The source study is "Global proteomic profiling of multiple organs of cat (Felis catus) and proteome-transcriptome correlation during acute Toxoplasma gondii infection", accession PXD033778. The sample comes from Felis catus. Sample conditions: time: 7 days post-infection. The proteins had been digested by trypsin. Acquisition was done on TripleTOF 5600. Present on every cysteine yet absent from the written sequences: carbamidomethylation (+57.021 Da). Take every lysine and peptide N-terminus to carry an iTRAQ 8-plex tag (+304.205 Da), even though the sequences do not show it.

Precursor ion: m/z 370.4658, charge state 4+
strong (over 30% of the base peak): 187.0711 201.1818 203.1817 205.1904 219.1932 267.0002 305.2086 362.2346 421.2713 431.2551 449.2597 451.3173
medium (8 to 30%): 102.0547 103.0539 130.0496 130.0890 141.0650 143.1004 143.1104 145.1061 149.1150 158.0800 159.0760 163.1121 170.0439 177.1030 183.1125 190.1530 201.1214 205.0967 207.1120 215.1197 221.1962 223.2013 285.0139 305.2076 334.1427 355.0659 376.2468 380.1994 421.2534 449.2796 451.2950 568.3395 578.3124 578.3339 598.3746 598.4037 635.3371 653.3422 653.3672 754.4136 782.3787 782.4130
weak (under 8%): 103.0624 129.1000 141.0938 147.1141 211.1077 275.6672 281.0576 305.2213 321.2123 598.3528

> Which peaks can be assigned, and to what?
b1 (362.2346), y1 (451.3173), b2 (449.2597), b2-H2O (431.2551), a2 (421.2713), b4 (653.3672), a3 (568.3395), b5 (782.4130), imm. E (102.0547), internal FGE (334.1427), b4-H2O (635.3371), b3-H2O (578.3339)

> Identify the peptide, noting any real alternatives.
1) GSFGEVFK - near certain, 98%

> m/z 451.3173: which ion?
The peak at m/z 451.3173 is y1: the last residue (K), charge 1+.